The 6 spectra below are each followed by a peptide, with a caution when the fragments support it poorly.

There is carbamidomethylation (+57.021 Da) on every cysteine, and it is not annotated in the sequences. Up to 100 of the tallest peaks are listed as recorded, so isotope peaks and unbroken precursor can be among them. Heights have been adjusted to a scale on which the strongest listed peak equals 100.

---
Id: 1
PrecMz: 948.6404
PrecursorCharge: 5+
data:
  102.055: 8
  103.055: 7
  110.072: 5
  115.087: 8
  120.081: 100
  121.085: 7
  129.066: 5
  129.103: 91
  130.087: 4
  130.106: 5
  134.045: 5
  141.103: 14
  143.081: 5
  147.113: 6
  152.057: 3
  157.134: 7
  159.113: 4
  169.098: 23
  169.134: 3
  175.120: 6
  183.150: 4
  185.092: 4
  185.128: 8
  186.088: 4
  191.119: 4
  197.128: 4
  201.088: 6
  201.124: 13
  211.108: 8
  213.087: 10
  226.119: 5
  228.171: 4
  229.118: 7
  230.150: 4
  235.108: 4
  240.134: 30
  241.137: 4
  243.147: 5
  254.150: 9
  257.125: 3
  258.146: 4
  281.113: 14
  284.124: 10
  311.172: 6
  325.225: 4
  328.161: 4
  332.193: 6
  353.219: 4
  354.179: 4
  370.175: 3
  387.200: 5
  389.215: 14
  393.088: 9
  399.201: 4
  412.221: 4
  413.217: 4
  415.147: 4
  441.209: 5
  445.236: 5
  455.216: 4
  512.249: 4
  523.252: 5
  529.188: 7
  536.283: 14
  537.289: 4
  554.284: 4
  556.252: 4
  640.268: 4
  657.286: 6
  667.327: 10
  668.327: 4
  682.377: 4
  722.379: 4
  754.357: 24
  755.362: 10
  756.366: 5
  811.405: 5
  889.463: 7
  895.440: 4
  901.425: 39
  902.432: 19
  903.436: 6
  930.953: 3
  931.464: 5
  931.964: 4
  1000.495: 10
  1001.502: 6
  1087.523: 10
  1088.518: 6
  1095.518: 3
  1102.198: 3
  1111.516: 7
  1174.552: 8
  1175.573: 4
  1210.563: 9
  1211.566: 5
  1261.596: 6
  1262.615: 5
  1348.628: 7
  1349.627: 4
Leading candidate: unassigned
Measured neutral mass: 4738.166 Da

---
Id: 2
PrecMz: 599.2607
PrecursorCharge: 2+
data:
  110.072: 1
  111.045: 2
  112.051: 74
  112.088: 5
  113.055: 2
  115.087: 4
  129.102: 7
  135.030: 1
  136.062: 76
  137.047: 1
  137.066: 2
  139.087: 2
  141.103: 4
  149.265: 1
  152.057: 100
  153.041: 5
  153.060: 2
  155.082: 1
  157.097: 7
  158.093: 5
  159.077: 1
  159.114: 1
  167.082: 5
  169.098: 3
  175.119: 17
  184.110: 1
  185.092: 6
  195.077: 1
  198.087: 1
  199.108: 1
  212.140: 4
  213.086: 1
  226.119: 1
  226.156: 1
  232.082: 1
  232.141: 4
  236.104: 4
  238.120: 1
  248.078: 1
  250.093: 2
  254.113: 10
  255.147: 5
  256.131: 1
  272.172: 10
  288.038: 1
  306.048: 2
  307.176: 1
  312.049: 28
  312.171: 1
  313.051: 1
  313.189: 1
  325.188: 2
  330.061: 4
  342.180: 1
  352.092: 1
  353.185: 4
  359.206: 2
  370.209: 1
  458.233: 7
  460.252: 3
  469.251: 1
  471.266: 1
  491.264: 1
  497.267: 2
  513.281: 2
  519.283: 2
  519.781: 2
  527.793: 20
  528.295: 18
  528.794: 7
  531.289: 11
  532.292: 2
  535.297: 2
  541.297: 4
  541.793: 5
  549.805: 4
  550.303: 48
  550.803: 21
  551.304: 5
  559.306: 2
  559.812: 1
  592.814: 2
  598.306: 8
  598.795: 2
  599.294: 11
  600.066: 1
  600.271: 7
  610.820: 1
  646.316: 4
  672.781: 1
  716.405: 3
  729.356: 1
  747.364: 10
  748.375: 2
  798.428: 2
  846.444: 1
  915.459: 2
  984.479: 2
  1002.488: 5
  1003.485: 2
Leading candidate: PSS[Phospho]VTDATSPR
Confidence in the match: strong, 95%
Elemental formula: C45H77N14O22P
Bond coverage: 9 of 10
Measured neutral mass: 1196.507 Da
Fragment assignments: {"112.09": "imm. R-NH3", "157.10": "a2", "158.09": "y1-NH3", "167.08": "b2-H2O", "175.12": "y1", "185.09": "b2", "254.11": "b3-H3PO4", "255.15": "y2-NH3", "272.17": "y2", "342.18": "y3-NH3", "352.09": "b3", "353.19": "b4-H3PO4", "359.21": "y3", "458.23": "y9-H3PO4(2+)", "460.25": "y4", "513.28": "y5-H2O", "531.29": "y5", "532.29": "y5 iso1", "646.32": "y6", "729.36": "y7-H2O", "747.36": "y7", "748.38": "y7 iso1", "915.46": "y9-H3PO4", "1002.49": "y10-H3PO4", "1003.49": "y10-H3PO4 iso1"}

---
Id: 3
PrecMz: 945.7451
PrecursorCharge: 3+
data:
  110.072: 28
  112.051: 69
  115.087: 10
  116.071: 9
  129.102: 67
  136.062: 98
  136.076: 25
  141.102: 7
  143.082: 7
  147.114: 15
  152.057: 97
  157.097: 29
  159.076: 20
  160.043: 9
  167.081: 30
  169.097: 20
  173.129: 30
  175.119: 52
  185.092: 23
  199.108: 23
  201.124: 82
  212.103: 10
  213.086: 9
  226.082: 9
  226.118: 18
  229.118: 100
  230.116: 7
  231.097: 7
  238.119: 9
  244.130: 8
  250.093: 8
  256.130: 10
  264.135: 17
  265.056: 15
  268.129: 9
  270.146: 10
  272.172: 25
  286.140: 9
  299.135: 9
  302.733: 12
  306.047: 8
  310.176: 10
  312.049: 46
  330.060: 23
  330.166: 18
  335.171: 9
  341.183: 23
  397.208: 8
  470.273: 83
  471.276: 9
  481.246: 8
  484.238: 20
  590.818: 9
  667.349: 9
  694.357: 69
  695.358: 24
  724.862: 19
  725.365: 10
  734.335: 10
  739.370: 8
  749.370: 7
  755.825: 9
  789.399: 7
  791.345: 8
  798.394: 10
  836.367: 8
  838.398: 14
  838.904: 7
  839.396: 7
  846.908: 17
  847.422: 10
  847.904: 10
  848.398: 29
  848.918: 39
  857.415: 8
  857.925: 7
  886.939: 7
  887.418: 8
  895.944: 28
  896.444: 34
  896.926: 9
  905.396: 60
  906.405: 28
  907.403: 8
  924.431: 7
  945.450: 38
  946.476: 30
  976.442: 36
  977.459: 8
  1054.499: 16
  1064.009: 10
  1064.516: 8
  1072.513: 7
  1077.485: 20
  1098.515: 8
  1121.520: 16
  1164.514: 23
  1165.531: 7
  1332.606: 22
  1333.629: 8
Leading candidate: VETPS[Phospho]PSISRTST[Phospho]PASTAGGGSYSSYK
Confidence in the match: weak, 40%
Alternatives: VETPS[Phospho]PSISRTS[Phospho]TPASTAGGGSYSSYK (very weak, 15%); VETPS[Phospho]PSIS[Phospho]RTSTPASTAGGGSYSSYK (very weak, 15%); VETPS[Phospho]PS[Phospho]ISRTSTPASTAGGGSYSSYK (very weak, 10%); something unlisted (very weak, 20%)
Measured neutral mass: 2834.213 Da
Fragment assignments (top candidate): {"129.10": "y1-H2O", "136.08": "imm. Y", "147.11": "y1", "199.11": "y3(2+)", "201.12": "a2", "212.10": "internal TAG-H2O", "229.12": "b2", "230.12": "internal TAG", "238.12": "internal PAS-H2O", "256.13": "internal PAS", "310.18": "y2", "330.17": "b3", "397.21": "y3", "484.24": "y4", "734.34": "y6", "791.35": "y7", "836.37": "b15(2+)", "905.40": "y9", "906.41": "y9 iso1", "907.40": "y9 iso2", "976.44": "y10", "977.46": "y10 iso1", "1072.51": "y22-H3PO4(2+)", "1077.49": "y11", "1121.52": "y22(2+)", "1164.51": "y12", "1165.53": "y12 iso1", "1332.61": "y14", "1333.63": "y14 iso1"}

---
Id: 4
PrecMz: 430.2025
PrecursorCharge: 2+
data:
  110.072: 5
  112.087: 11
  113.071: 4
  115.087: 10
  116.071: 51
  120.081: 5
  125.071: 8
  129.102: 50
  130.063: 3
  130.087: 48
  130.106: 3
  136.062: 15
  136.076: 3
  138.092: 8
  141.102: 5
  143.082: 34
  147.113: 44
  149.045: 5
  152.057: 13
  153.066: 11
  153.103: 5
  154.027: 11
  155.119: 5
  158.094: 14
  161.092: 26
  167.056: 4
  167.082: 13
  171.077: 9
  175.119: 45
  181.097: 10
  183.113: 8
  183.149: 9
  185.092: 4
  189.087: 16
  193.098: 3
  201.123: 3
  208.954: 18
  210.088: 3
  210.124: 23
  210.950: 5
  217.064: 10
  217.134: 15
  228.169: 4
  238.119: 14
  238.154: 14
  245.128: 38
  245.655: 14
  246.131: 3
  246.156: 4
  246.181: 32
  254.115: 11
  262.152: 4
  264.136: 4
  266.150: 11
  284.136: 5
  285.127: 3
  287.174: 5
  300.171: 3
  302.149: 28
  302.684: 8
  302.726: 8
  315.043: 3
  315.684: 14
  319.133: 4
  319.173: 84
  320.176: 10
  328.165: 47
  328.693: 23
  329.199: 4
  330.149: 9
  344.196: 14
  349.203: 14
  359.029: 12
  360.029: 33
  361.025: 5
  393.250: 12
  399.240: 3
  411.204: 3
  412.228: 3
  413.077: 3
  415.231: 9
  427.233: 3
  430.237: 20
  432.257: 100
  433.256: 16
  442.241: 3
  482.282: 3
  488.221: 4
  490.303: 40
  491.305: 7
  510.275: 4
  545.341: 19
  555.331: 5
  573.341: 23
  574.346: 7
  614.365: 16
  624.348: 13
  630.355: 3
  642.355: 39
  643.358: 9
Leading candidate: STT[Phospho]PFVK
Confidence in the match: strong, 95%
Elemental formula: C36H59N8O14P
Bond coverage: 5 of 6
Measured neutral mass: 858.390 Da
Fragment assignments: {"120.08": "imm. F", "129.10": "y1-H2O", "130.09": "y1-NH3", "130.11": "y1-H2O iso1", "147.11": "y1", "161.09": "a2", "171.08": "b2-H2O", "189.09": "b2", "228.17": "y2-H2O", "245.66": "y4(2+)", "246.16": "y4(2+) iso1", "246.18": "y2", "287.17": "y5-H3PO4(2+)", "393.25": "y3", "490.30": "y4", "491.31": "y4 iso1", "573.34": "y5-H3PO4", "574.35": "y5-H3PO4 iso1"}

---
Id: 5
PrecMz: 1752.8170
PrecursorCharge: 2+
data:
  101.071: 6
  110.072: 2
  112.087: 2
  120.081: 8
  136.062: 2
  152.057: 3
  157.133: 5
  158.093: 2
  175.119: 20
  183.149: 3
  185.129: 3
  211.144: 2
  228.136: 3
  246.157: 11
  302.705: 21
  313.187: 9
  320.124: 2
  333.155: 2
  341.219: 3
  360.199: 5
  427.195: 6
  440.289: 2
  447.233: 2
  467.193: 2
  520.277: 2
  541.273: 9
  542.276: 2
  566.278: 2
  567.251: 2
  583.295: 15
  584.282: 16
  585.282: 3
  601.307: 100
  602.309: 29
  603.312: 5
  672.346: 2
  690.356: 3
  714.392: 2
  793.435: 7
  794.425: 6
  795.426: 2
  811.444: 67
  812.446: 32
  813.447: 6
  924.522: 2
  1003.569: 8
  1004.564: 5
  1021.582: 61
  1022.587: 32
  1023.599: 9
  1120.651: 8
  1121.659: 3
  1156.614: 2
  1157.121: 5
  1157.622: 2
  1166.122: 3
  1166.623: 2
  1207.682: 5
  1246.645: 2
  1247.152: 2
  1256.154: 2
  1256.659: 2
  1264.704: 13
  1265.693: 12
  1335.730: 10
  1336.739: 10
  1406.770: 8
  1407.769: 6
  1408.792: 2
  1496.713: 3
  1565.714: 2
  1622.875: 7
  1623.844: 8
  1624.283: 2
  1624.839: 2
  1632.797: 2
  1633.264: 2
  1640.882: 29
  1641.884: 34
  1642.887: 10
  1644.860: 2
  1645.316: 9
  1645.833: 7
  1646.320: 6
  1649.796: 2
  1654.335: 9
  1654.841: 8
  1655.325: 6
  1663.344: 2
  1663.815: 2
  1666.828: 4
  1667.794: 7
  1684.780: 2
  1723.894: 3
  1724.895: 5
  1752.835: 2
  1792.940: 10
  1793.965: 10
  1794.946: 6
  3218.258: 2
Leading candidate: no reliable match
Measured neutral mass: 3503.619 Da

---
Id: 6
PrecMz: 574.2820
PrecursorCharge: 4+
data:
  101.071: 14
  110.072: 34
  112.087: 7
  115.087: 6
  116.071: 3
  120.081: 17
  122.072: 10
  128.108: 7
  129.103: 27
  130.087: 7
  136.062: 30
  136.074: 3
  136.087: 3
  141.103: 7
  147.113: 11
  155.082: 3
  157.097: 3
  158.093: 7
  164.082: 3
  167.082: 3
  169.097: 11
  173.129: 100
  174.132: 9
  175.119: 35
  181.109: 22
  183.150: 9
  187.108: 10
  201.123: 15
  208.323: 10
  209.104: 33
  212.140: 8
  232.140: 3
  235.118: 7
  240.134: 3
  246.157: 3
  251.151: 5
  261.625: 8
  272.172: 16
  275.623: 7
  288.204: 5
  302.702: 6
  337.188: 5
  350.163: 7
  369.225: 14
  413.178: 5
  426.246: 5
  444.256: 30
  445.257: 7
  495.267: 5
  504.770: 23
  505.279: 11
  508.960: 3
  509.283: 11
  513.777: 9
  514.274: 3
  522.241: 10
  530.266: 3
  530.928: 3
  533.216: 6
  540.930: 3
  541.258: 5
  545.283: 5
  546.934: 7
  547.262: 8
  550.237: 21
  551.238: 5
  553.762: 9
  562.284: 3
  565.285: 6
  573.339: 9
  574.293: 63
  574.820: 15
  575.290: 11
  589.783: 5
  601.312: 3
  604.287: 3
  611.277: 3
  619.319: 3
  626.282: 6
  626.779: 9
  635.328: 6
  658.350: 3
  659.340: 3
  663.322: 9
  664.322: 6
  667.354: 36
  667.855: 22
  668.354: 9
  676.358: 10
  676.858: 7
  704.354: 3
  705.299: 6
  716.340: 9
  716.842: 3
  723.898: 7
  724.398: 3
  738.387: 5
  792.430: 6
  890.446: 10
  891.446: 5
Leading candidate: TVPSNNHLPIDNRPNT[Phospho]PTAR
Confidence in the match: very strong, 99%
Elemental formula: C93H153N32O34P
Bond coverage: 7 of 19
Measured neutral mass: 2293.099 Da
Fragment assignments: {"110.07": "imm. H", "112.09": "imm. R-NH3", "158.09": "y1-NH3", "173.13": "a2", "174.13": "a2 iso1", "175.12": "y1", "201.12": "b2", "246.16": "y2", "413.18": "internal PSNN", "426.25": "y4-H2O", "444.26": "y4", "445.26": "y4 iso1", "504.77": "y9-H3PO4(2+)", "505.28": "y9-H3PO4(2+) iso1", "550.24": "internal PSNNH", "551.24": "internal PSNNH iso1", "553.76": "y9(2+)", "562.28": "y10-H3PO4(2+)", "611.28": "y10(2+)", "663.32": "internal PSNNHL", "664.32": "internal PSNNHL iso1", "667.35": "y12-H3PO4(2+)", "667.86": "y12-H3PO4(2+) iso1", "668.35": "y12-H3PO4(2+) iso2", "716.34": "y12(2+)", "716.84": "y12(2+) iso1", "723.90": "y13-H3PO4(2+)", "724.40": "y13-H3PO4(2+) iso1", "738.39": "y7-H3PO4", "792.43": "y14-H3PO4(2+)"}

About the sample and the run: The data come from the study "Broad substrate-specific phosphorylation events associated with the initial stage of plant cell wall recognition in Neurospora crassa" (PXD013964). In terms of species, the sample is from Neurospora crassa. Acquired on Q Exactive.